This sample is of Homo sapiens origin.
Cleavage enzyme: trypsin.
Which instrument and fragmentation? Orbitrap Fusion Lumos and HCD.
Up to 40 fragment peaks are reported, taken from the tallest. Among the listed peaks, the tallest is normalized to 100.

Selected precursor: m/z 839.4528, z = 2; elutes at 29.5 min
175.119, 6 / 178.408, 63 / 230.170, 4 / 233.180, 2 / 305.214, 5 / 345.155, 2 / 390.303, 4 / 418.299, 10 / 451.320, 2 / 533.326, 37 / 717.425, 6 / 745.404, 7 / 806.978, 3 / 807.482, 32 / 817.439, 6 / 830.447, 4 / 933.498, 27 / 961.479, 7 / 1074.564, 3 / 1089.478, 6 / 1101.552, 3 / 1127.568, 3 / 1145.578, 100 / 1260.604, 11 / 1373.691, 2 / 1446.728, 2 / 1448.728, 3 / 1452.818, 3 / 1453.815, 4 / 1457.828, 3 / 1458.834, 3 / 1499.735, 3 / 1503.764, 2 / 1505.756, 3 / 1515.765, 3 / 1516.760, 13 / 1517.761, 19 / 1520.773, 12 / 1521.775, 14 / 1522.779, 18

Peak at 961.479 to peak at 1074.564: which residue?
A difference of 113.085 is observed; it matches leucine or isoleucine (L/I), residue mass 113.084.

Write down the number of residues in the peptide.
Its length is 13 residues.

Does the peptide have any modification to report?
Yes, record a TMTpro tag on the N-terminus.

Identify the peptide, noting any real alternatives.
[+304.2071]-LDPDSEIATTGVR 99%

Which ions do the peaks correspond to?
175.12 → y1+
717.43 → y7+
933.50 → y9+
1145.58 → y11+
1260.60 → y12+
418.30 → b1+
533.33 → b2+
745.40 → b4+
961.48 → b6+
1074.56 → b7+
390.30 → a1+
830.45 → p-H2O++
305.21 → cleaved tag

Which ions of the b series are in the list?
b1, b2, b4, b6 and b7.

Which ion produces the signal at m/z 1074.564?
The peak at m/z 1074.564 is assigned to b7+, which represents the first 7 residues (LDPDSEI), charge 1+.

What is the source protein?
E3 SUMO-protein ligase PIAS4 (PIAS4, Q8N2W9), residues 309 to 321.